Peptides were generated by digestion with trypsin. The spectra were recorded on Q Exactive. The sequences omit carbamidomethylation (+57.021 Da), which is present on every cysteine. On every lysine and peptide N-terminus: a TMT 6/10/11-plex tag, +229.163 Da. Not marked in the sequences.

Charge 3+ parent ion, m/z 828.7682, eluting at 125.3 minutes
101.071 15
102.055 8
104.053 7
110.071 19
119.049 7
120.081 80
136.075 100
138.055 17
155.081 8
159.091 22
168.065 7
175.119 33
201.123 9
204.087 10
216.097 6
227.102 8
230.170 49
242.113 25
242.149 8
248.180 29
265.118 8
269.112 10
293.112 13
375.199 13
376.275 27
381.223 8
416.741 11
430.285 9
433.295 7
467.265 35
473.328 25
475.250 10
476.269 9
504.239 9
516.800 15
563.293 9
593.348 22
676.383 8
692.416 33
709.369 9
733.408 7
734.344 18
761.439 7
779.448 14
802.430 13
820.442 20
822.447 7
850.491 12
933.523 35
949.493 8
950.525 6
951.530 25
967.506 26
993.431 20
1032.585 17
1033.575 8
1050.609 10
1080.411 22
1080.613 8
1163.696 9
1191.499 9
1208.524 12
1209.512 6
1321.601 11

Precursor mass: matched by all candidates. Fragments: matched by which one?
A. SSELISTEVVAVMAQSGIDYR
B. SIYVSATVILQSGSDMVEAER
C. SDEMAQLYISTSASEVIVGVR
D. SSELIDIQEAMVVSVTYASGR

Candidate B.

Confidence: 0.99
Marked peaks:
101.071	imm. Q
102.055	imm. E
104.053	imm. M
136.075	imm. Y
175.119	y1
230.170	intact tag
375.199	y3
430.285	b2
504.239	y4
593.348	b3
692.416	b4
734.344	y6
761.439	b5-H2O
779.448	b5
850.491	b6
933.523	b7-H2O
951.530	b7
993.431	y9
1032.585	b8-H2O
1050.609	b8
1163.696	b9
1191.499	y11-NH3
1208.524	y11
1321.601	y12